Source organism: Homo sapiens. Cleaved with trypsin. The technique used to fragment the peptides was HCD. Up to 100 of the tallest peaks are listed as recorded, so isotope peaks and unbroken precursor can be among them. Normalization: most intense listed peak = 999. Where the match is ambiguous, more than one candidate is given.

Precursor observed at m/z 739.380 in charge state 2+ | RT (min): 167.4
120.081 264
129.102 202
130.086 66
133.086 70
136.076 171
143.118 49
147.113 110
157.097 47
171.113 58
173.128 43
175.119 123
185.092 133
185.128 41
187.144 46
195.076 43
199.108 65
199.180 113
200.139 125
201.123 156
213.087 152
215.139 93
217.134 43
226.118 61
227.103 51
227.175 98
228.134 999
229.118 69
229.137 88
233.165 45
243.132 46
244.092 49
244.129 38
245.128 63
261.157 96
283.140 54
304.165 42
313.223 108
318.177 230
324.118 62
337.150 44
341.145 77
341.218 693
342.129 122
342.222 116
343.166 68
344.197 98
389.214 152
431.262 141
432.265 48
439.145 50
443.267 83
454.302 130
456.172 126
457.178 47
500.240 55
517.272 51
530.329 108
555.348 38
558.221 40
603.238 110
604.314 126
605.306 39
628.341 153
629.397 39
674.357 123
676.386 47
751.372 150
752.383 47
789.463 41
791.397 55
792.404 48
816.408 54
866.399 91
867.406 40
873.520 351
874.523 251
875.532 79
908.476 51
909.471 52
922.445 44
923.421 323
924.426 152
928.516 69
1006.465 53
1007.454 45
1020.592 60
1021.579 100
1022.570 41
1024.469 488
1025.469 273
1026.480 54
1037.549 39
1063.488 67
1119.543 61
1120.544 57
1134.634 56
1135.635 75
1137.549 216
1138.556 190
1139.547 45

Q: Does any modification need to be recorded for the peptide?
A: Yes (carbamylation on the N-terminus).

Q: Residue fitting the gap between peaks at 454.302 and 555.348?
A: The residue mass of threonine (T) is 101.048, which matches the gap of 101.046.

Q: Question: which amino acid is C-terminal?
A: K, that is, lysine.

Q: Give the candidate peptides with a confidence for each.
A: (carb)-ALLLTGDFSQAGNK - 0.99

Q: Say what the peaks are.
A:
Imm-F: 120.081
y1-18: 129.102
y1-17: 130.086
y1: 147.113
int LT-28: 187.144
int LL-28: 199.180
a2: 200.139
int LT: 215.139
int LL: 227.175
b2: 228.134
b2 isotope: 229.137
y2-17: 244.129
y2: 261.157
a3: 313.223
y3: 318.177
b3: 341.218
b3 isotope: 342.222
y4: 389.214
b4: 454.302
y5-17: 500.240
y5: 517.272
b5: 555.348
y7: 751.372
y8: 866.399
y8 isotope: 867.406
y9: 923.421
y9 isotope: 924.426
y10-18: 1006.465
y10: 1024.469
y10 isotope: 1025.469
y10 2nd isotope: 1026.480
y11-18: 1119.543
y11-18 isotope: 1120.544
y11: 1137.549
y11 isotope: 1138.556

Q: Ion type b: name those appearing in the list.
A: b2, b3, b4 and b5.

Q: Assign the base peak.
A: Peak m/z 228.134 -> b2: the first 2 residues (AL), charge 1+.

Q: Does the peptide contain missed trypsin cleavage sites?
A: Missed sites: 0.

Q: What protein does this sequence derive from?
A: Large ribosomal subunit protein mL46 (MRPL46, Q9H2W6), residues 236 to 249.